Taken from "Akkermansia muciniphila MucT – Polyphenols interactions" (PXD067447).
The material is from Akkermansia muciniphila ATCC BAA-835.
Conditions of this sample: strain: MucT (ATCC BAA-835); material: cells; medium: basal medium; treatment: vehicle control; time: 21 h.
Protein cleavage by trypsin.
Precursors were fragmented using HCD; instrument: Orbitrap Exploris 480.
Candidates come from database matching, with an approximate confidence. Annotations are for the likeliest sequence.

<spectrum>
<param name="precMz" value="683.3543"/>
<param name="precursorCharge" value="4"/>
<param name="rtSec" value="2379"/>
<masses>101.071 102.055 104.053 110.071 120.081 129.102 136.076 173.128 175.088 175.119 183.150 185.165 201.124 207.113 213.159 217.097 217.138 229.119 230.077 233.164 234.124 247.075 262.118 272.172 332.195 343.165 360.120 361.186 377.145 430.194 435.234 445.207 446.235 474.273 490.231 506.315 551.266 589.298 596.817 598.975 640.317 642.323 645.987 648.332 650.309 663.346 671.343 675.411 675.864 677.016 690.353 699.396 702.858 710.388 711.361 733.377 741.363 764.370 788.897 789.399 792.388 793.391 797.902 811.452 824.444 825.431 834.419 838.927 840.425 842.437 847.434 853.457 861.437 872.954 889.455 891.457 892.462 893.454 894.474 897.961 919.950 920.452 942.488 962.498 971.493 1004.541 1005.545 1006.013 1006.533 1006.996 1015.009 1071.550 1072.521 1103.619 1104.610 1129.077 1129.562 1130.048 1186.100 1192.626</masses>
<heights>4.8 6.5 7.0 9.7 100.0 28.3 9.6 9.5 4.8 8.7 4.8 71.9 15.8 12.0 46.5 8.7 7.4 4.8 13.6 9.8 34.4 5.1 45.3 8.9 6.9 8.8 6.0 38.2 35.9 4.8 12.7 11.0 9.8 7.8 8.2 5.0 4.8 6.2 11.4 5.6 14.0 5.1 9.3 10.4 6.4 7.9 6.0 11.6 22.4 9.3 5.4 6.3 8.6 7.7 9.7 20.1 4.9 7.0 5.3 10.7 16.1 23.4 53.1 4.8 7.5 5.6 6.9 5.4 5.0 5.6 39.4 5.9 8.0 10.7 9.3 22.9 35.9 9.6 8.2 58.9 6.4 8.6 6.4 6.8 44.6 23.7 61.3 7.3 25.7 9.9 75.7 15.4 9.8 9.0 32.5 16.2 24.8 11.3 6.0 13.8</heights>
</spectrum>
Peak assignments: y4+ = 332.195, y5+ +N = 446.235, y7+ +GH = 640.317, y8+ +A = 711.361, y9+ +L = 824.444, y14++ = 675.864, y15++ +D = 733.377, y16++ +E = 797.902, y17++ +V = 847.434, y18++ +T = 897.961, y18+++ = 598.975, y19++ +F = 971.493, y20++ +S = 1015.009, y20+++ = 677.016, y21++ +L = 1071.550, y22++ +D = 1129.077, y23++ +N = 1186.100, b2+ +VL = 213.159, b4+ +FN = 474.273, b5+ +D = 589.298, y1-H2O+ = 129.102, y16-H2O++ = 788.897, y17-NH3++ = 838.927, y18-NH3++ = 889.455, y19-H2O++ = 962.498, y20-H2O++ = 1006.013, a2+ = 185.165, int LS-CO = 173.128, int LS = 201.124, int DL = 229.119, int ND = 230.077, int FND = 377.145, int NDLS = 430.194, int LFND = 490.231, E immonium = 102.055, H immonium = 110.071, F immonium = 120.081
Possible peptides:
#1 VLFNDLSFTVEDGERIALAGHNGAGK [99%]
Modified residues: none | Elemental formula: C120H188N34O39 | Calculated monoisotopic mass: 2729.3773 Da | Explained intensity: 51% | Bond coverage: 16 of 25 | Taxon: Akkermansia muciniphila
Further peaks fit a co-eluting peptide: NFVLVELDYPR/2 at m/z 682.87, with y1+ = 175.119, b2+ = 262.118, y2+ = 272.172, b3+ = 361.186, y3+ = 435.234, y5+ = 663.346, y6+ = 792.388, y7+ = 891.457, y8+ = 1004.541